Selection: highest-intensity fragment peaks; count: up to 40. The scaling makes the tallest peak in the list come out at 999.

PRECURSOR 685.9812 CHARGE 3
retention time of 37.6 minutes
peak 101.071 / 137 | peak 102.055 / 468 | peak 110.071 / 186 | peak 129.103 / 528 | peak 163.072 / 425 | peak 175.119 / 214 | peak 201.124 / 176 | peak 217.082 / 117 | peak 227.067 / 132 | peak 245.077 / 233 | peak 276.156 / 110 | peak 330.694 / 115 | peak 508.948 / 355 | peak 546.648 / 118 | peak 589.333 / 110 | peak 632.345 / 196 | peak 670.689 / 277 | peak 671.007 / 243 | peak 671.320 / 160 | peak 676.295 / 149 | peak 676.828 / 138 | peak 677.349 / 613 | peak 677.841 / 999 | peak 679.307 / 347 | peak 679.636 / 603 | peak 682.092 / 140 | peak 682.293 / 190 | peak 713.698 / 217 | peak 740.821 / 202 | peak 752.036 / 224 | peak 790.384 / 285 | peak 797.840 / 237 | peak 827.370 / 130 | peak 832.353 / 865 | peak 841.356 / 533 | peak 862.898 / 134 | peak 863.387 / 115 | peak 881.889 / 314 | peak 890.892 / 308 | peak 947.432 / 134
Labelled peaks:
- y2, 163.072
- y3, 276.156
- b11++, 676.295
- b12++, 740.821
- b14++, 797.840
- b15++, 841.356
- b16++, 890.892
- b17++, 947.432
- b15-H2O++, 832.353
- b16-H2O++, 881.889
- Imm-Q, 101.071
- Imm-E, 102.055
- Imm-H, 110.071
Leading candidate: KQGQHQQEEEEEGGSVLSG (90%)
Elemental formula: C82H130N26O36
Theoretical neutral mass: 2054.9141 Da
Error: +3.7 ppm
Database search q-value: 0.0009
Measured neutral mass: 2054.922 Da
Specificity: one end was not made by the enzyme
Residues the ladder does not order: K1-E11, S18-G19

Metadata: Protein digestion was performed with trypsin. Spectra from Orbitrap Exploris 480, fragmentation method HCD.